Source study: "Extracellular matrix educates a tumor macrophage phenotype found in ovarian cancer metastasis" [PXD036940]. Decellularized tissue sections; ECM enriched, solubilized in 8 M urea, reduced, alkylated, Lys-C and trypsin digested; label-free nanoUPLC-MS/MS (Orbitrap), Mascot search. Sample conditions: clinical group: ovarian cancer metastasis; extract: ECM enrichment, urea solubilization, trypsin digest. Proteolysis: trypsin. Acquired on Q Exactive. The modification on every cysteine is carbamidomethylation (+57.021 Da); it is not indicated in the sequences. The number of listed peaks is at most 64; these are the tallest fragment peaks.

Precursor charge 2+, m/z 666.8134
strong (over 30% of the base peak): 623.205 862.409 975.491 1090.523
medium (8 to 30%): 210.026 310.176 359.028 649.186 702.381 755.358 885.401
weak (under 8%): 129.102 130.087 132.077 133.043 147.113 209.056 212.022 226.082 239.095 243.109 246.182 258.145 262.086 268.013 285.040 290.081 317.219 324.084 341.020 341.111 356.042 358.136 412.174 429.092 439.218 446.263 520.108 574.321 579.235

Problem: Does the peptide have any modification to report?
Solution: No, nothing to report.

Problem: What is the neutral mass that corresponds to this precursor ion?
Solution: Neutral mass = 2 × (m/z − 1.00728) = 1331.612 Da.

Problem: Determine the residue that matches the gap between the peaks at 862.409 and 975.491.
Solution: The residue mass of leucine or isoleucine (L/I) is 113.084, which matches the gap of 113.082.

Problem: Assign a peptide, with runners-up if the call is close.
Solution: NQDLCQQEAVK, probability 99%

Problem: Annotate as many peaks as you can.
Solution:
| m/z | ion |
|---|---|
| 1090.523 | y9 |
| 862.409 | y7 |
| 975.491 | y8 |
| 702.381 | y6 |
| 446.263 | y4 |
| 358.136 | b3 |
| 243.109 | b2 |
| 226.082 | b2-NH3 |
| 129.102 | y1-H2O |
| 147.113 | y1 |
| 574.321 | y5 |
| 341.111 | b3-NH3 |
| 133.043 | immonium C(cam) |
| 130.087 | y1-NH3 |
| 317.219 | y3 |
| 246.182 | y2 |